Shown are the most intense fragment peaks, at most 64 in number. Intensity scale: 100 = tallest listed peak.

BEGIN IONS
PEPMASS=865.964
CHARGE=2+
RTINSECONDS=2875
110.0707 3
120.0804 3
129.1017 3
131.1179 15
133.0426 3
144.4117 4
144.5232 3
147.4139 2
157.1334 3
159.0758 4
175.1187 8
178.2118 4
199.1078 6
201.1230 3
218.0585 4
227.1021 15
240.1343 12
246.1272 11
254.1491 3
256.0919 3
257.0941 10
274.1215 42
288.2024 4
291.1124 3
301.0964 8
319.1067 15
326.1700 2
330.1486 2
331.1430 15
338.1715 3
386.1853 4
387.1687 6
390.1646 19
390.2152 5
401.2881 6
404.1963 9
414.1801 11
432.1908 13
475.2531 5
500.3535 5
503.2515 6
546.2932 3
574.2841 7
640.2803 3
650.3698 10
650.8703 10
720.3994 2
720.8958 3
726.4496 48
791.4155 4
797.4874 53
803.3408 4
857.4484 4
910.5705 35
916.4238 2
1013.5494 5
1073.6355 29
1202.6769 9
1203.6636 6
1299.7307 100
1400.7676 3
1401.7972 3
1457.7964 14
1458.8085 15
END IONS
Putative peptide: LC(cam)GTPEYIAPEVLLR
Confidence: 0.99
Molecular formula: C78H127N19O23S
Calculated monoisotopic mass: 1729.9073 Da
Backbone bonds with an ion: 12 of 14
Residues whose order the peaks leave open: L1-C2, P10-E11
Explained peaks:
175.1187,y1+
288.2024,y2+
401.2881,y3+
500.3535,y4+
726.4496,y6+
797.4874,y7+
910.5705,y8+
1073.6355,y9+
1202.6769,y10+
1299.7307,y11+
650.3698,y11++
1400.7676,y12+
1457.7964,y13+
274.1215,b2+
331.1430,b3+
432.1908,b4+
720.3994,y13-H2O++
720.8958,y13-NH3++
414.1801,b4-H2O+
640.2803,b6-H2O+
803.3408,b7-H2O+
916.4238,b8-H2O+
246.1272,a2+
404.1963,a4+
857.4484,prec-NH3++
159.0758,GT internal
199.1078,TP internal
218.0585,C(cam)G internal
227.1021,PE internal
301.0964,C(cam)GT-H2O internal
319.1067,C(cam)GT internal
326.1700,PEV internal
390.1646,PEY internal
503.2515,PEYI internal
574.2841,PEYIA internal
133.0426,Imm-C(cam)
650.8703,y11++ isotope
1203.6636,y10+ isotope
1458.8085,y13+ isotope

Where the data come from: Recorded for this sample: run type: standard; material: synthetic tryptic peptide pool. Mass spectrometer Orbitrap Fusion ETD, fragmentation HCD. No biological sample was used; the peptides were synthesised.